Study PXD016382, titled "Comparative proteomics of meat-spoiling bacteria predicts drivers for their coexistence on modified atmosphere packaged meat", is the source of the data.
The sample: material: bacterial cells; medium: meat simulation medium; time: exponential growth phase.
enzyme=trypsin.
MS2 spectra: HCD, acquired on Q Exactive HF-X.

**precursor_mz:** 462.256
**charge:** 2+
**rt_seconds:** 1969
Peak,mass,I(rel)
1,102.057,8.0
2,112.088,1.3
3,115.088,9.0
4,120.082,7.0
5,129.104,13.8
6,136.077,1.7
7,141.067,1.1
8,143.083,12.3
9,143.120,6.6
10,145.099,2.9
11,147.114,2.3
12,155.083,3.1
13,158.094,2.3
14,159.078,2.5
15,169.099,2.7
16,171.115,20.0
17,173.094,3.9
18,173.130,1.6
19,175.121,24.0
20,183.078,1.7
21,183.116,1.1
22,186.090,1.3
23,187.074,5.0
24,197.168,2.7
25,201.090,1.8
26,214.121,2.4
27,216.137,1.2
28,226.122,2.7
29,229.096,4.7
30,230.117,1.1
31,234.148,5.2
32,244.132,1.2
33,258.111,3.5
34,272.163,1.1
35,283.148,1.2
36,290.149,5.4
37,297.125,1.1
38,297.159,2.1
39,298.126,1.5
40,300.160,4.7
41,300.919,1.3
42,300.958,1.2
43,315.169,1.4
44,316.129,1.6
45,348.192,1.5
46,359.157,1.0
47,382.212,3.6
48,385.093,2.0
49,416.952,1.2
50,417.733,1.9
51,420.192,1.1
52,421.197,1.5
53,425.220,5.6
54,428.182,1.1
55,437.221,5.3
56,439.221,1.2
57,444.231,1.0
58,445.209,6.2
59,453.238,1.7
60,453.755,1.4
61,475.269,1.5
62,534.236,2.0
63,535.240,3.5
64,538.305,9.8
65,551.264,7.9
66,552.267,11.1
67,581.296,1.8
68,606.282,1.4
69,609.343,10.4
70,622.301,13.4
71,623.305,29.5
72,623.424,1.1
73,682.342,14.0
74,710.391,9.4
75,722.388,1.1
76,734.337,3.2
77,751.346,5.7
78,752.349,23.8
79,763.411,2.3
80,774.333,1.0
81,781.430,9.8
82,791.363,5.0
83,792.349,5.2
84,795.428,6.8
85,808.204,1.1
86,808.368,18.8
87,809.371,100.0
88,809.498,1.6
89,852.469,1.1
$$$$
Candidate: AAATALSYR (99%)
Formula: C40H66N12O13; Matched intensity: 22%; Backbone bonds with an ion: 7 of 8; Species: Leuconostoc gelidum; Precursor neutral mass: 922.497 Da; Peptide ends: one end was not made by the enzyme; Order taken from the database: S7-Y8
Peak identities: 175.121 (y1), 425.220 (y3), 538.305 (y4), 609.343 (y5), 710.391 (y6), 781.430 (y7), 852.469 (y8), 143.083 (b2), 214.121 (b3), 315.169 (b4), 158.094 (y1-17), 382.212 (y7-18(2+)), 417.733 (y8-18(2+)), 297.159 (b4-18), 115.088 (a2), 226.122 (internal AAT-18), 244.132 (internal AAT), 272.163 (internal ALS), 112.088 (R-17 immonium), 136.077 (Y immonium)